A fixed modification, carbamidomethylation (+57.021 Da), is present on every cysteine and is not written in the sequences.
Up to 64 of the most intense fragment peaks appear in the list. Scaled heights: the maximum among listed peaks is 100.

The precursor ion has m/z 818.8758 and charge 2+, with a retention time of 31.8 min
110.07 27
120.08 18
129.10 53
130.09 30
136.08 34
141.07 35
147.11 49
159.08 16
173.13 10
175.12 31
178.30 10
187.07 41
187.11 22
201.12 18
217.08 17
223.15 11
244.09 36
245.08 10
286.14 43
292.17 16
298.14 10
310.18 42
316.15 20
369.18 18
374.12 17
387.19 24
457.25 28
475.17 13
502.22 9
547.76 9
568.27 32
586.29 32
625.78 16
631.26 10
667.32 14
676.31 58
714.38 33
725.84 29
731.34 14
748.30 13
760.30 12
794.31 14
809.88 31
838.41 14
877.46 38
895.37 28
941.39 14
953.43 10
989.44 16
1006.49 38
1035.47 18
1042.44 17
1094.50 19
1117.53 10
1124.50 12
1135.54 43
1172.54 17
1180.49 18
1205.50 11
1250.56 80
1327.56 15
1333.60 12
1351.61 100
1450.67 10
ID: ADVTDEEYKEFYK
Confidence: high, 99%
PTMs: none; Mass error: +4.0 ppm; Matched intensity: 70%; Bonds covered: 11 of 12; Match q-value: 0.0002; Precursor neutral mass: 1635.737 Da; Order not shown by the fragments: A1-D2
Assignments:
| m/z | ion |
|---|---|
| 120.08 | imm F |
| 129.10 | y1-H2O |
| 130.09 | y1-NH3 |
| 136.08 | imm Y |
| 147.11 | y1 |
| 159.08 | a2 |
| 173.13 | int. VT-CO |
| 187.07 | b2 |
| 201.12 | int. VT |
| 217.08 | int. TD |
| 245.08 | int. DE |
| 286.14 | b3 |
| 292.17 | y2-H2O |
| 298.14 | int. DVT-H2O |
| 310.18 | y2 |
| 316.15 | int. DVT |
| 369.18 | b4-H2O |
| 374.12 | int. DEE |
| 387.19 | b4 |
| 457.25 | y3 |
| 475.17 | int. TDEE |
| 502.22 | b5 |
| 568.27 | y8 2+ |
| 586.29 | y4 |
| 625.78 | y9 2+ |
| 631.26 | b6 |
| 676.31 | y10 2+ |
| 714.38 | y5 |
| 725.84 | y11 2+ |
| 760.30 | b7 |
| 809.88 | prec-H2O 2+ |
| 1006.49 | y7 |
| 1117.53 | y8-H2O |
| 1135.54 | y8 |
| 1180.49 | b10 |
| 1250.56 | y9 |
| 1333.60 | y10-H2O |
| 1351.61 | y10 |
| 1450.67 | y11 |

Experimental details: The proteins underwent trypsin digestion. Data were collected with HCD fragmentation on Orbitrap Fusion Lumos.